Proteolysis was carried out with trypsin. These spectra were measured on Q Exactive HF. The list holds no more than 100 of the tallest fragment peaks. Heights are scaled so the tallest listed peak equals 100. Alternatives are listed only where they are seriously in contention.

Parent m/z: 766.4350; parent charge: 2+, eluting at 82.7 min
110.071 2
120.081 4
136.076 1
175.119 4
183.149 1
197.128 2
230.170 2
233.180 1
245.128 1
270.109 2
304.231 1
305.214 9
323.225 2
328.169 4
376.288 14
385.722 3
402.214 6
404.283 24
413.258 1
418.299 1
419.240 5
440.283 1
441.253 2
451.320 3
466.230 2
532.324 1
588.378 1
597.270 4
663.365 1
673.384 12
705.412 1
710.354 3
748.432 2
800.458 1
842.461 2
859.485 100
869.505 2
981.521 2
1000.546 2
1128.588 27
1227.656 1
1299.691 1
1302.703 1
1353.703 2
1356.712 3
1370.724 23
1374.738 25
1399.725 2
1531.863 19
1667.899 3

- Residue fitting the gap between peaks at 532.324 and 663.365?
  Gap 131.041: methionine (M), residue mass 131.040.

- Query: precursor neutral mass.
  1530.855 Da, the result of (m/z minus 1.00728) times 2.

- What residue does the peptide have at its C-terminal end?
  That is arginine (R).

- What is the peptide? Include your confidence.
  [+304.2071]-VPGDPVMIPFR
Probability: 0.99
Other possibilities: none found

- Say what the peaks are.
  859.485 -> y7; 1128.588 -> y10; 404.283 -> b1; 1531.863 -> parent; 376.288 -> a1; 673.384 -> b4; 305.214 -> whole tag; 402.214 -> y3-17; 419.240 -> y3; 175.119 -> y1; 328.169 -> internal PVM; 120.081 -> imm(F); 597.270 -> internal PGDPVM; 270.109 -> internal PGD; 1000.546 -> b7; 869.505 -> b6; 441.253 -> internal PVMI; 197.128 -> internal PV; 842.461 -> y7-17; 466.230 -> internal PGDPV; 532.324 -> y4; 663.365 -> y5; 245.128 -> internal PF

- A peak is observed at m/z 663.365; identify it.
  That peak, m/z 663.365, is y5: the last 5 residues (MIPFR), charge 1+.

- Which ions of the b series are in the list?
  b1, b4, b6 and b7.

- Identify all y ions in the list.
  y1, y3, y4, y5, y7 and y10.